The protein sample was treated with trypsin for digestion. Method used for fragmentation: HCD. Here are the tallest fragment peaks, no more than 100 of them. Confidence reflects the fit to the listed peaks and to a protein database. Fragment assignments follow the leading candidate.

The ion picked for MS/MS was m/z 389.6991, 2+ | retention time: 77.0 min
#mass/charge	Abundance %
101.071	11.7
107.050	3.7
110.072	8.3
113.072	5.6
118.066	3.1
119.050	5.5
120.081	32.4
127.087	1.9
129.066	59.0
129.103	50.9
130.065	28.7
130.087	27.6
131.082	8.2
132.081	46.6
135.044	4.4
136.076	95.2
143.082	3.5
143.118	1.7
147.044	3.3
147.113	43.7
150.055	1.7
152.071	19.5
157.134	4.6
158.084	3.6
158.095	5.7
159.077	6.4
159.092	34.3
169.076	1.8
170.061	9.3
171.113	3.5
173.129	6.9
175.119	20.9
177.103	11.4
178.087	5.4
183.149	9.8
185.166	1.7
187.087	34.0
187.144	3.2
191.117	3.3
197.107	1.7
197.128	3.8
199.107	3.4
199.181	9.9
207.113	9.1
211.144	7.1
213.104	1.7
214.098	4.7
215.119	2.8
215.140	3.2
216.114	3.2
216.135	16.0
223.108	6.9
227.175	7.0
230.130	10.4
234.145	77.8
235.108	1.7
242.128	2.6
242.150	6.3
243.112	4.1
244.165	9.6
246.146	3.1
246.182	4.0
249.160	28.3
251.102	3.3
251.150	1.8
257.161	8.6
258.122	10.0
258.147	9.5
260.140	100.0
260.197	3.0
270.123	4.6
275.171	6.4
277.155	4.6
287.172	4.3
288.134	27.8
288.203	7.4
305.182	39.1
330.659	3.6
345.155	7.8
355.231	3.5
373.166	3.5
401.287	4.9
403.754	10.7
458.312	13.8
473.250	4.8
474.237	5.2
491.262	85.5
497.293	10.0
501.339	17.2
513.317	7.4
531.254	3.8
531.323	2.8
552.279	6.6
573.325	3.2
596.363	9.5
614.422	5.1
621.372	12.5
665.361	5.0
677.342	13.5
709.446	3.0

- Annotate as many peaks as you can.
  147.113 → y1 +K
234.145 → y2 +S
305.182 → y3 +A
491.262 → y4 +W
677.342 → y5 +W
288.134 → b2 +TW
129.103 → y1-H2O
130.087 → y1-NH3
216.135 → y2-H2O
287.172 → y3-H2O
473.250 → y4-H2O
474.237 → y4-NH3
330.659 → y5-NH3^2+
270.123 → b2-H2O
260.140 → a2
345.155 → internal WAS
159.092 → W immonium

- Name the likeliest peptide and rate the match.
  TWWASK
ID confidence: 0.99

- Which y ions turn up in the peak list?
  y1, y2, y3, y4 and y5.

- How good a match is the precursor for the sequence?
  The calculated m/z equals 389.6978; accordingly, the error equals +3.4 ppm.

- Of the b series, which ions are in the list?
  b2.